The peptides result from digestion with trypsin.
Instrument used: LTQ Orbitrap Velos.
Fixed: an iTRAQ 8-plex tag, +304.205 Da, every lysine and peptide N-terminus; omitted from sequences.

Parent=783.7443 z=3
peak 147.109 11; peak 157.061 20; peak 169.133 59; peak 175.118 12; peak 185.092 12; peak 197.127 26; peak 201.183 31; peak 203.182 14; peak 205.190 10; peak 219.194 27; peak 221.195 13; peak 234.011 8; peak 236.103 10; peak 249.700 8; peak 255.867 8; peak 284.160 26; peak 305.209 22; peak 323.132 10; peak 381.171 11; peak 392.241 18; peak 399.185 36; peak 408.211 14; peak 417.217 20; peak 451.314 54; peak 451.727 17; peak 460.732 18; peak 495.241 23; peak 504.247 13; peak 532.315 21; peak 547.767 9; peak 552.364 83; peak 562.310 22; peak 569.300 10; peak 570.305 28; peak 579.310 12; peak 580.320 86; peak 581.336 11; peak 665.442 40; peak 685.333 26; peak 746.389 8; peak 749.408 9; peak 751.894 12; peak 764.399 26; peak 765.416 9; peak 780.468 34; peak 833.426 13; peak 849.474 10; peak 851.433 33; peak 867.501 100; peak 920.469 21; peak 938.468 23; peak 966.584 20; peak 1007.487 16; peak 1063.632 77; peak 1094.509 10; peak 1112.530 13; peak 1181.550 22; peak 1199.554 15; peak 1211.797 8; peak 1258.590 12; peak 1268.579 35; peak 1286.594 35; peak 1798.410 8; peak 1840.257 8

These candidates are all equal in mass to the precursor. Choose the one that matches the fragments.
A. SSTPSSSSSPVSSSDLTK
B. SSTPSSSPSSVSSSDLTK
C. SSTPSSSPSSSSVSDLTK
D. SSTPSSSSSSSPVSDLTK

It's D: SSTPSSSSSSSPVSDLTK. A count of matched b and y ions gives 11 for A, 10 for B, 11 for C and 16 for D.

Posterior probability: 0.99
Peaks accounted for: internal PV-CO at 169.133, internal PS at 185.092, internal PV at 197.127, internal SPV at 284.160, cleaved tag at 305.209, b1 at 392.241, internal PVSD at 399.185, y1 at 451.314, y7++ at 532.315, y2 at 552.364, b3-H2O at 562.310, b3 at 580.320, y3 at 665.442, b5-H2O at 746.389, b5 at 764.399, y4 at 780.468, b6-H2O at 833.426, b6 at 851.433, y5 at 867.501, b7-H2O at 920.469, b7 at 938.468, y6 at 966.584, b8-H2O at 1007.487, y7 at 1063.632, b9-H2O at 1094.509, b9 at 1112.530, b10-H2O at 1181.550, b10 at 1199.554, a11 at 1258.590, b11-H2O at 1268.579, b11 at 1286.594